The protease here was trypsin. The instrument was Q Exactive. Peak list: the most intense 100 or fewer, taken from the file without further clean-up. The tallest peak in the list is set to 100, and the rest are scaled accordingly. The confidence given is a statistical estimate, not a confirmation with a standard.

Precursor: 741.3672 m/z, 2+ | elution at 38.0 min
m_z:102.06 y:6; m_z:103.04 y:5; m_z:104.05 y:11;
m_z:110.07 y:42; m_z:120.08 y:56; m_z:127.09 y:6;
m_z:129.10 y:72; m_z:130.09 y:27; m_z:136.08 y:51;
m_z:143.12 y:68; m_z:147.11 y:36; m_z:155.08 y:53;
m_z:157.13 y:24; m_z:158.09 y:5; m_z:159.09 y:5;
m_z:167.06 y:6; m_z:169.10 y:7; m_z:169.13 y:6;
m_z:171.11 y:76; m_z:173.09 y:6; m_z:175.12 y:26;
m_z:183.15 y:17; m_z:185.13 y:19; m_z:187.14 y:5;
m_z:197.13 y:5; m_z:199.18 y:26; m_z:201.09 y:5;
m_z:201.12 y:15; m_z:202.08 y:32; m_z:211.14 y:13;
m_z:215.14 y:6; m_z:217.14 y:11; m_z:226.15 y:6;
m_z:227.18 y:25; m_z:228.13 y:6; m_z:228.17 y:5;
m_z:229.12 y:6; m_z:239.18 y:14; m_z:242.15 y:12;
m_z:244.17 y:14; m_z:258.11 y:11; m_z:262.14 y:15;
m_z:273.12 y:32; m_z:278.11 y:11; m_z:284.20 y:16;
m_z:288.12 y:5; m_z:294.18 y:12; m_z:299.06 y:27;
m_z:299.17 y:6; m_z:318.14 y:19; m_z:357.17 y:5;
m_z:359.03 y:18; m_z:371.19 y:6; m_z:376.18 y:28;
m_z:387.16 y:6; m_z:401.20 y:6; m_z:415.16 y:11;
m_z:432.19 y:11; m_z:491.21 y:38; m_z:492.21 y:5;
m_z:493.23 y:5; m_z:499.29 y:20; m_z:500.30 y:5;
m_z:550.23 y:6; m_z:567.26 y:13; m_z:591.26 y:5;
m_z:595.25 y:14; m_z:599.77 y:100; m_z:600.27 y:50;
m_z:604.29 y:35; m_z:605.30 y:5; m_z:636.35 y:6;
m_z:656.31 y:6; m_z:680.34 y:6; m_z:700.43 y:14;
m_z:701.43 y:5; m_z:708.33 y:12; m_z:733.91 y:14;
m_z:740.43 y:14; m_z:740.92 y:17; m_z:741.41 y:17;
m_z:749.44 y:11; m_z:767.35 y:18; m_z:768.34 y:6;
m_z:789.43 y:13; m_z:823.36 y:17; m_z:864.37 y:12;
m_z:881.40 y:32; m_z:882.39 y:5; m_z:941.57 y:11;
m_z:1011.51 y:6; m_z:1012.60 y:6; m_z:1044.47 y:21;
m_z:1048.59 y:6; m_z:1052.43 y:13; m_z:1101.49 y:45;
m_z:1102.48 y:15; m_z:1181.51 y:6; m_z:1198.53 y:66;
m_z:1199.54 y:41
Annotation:
mz,ion
127.09,int. PG-CO
129.10,y1-H2O
130.09,y1-NH3
136.08,immonium Y
143.12,a2
147.11,y1
155.08,int. PG
171.11,b2
183.15,int. LP-CO
199.18,int. LL-CO
201.12,int. LD-CO
211.14,int. LP
227.18,int. LL
229.12,int. LD
262.14,y2
278.11,int. YN
284.20,b3
318.14,int. PGY
376.18,y3
432.19,int. PGYN
491.21,y4
492.21,y4 iso1
591.26,y10-NH3++
595.25,int. PGYNY
599.77,y10++
600.27,y10++ iso1
604.29,y5
605.30,y5 iso1
656.31,y11++
767.35,y6
864.37,y7-NH3
881.40,y7
882.39,y7 iso1
1044.47,y8
1101.49,y9
1181.51,y10-NH3
1198.53,y10
1199.54,y10 iso1
Call: GLLPGYNYLDNDK [99%]
PTMs: none
Elemental formula: C67H100N16O22
Theoretical neutral mass: 1480.7198 Da
Matched intensity: 59%
Bonds covered: 11 of 12
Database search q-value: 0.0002
Measured neutral mass: 1480.720 Da